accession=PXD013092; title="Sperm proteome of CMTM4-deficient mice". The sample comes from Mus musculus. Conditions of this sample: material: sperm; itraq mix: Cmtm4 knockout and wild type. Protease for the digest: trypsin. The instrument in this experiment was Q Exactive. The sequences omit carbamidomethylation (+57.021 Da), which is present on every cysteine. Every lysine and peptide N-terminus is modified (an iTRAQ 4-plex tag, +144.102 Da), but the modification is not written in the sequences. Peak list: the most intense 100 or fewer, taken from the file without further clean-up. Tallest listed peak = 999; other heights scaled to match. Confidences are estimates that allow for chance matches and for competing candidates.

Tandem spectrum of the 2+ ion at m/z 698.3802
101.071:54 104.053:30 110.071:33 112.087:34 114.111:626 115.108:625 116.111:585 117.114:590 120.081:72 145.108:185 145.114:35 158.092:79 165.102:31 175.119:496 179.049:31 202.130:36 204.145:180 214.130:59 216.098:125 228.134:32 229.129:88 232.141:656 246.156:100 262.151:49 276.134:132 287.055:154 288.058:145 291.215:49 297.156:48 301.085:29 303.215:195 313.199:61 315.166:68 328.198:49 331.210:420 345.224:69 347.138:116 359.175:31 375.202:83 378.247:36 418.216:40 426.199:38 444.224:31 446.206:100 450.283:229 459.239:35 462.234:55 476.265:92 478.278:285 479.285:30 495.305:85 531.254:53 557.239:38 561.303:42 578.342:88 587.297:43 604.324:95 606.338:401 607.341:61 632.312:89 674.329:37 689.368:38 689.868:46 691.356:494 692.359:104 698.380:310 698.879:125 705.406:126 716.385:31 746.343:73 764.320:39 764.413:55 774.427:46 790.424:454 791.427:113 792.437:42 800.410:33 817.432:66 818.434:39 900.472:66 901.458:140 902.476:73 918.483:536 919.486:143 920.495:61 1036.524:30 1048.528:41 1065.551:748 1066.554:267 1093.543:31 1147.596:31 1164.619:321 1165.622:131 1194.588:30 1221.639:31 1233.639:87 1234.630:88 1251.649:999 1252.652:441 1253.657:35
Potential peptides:
1. SVFQVSQMVAR [99%]
Mods: only the fixed ones; Molecular formula: C58[13C]3H102N17[15N]O17S; Precursor error: -0.3 ppm; Explained intensity: 78%; Protein's organism: Mus musculus; Observed mass: 1394.746 Da; Order taken from the database: none
Ion assignments: 175.119 y1+ | 246.156 y2+ | 345.224 y3+ | 476.265 y4+ | 604.324 y5+ | 691.356 y6+ | 790.424 y7+ | 918.483 y8+ | 1065.551 y9+ | 1164.619 y10+ | 232.141 b1+ | 331.210 b2+ | 478.278 b3+ | 606.338 b4+ | 705.406 b5+ | 1221.639 b10+ | 158.092 y1-NH3+ | 229.129 y2-NH3+ | 328.198 y3-NH3+ | 459.239 y4-NH3+ | 587.297 y5-NH3+ | 674.329 y6-NH3+ | 900.472 y8-H2O+ | 901.458 y8-NH3+ | 1048.528 y9-NH3+ | 1147.596 y10-NH3+ | 313.199 b2-H2O+ | 774.427 b6-H2O+ | 204.145 a1+ | 303.215 a2+ | 450.283 a3+ | 578.342 a4+ | 689.868 precursor-NH3++ | 698.380 precursor++ | 216.098 internal SQ | 228.134 internal QV | 276.134 internal FQ | 297.156 internal QVS-H2O | 315.166 internal QVS | 347.138 internal SQM | 359.175 internal QMV | 375.202 internal VFQ | 446.206 internal VSQM | 462.234 internal FQVS | 101.071 immonium Q | 104.053 immonium M | 112.087 immonium R-NH3 | 120.081 immonium F | 145.108 cleaved tag | 114.111 reporter ion | 115.108 reporter ion | 116.111 reporter ion | 117.114 reporter ion | 479.285 b3+ isotope | 607.341 b4+ isotope | 692.359 y6+ isotope | 698.879 precursor++ isotope | 791.427 y7+ isotope | 792.437 y7+ 2nd isotope | 919.486 y8+ isotope | 920.495 y8+ 2nd isotope | 1066.554 y9+ isotope | 1165.622 y10+ isotope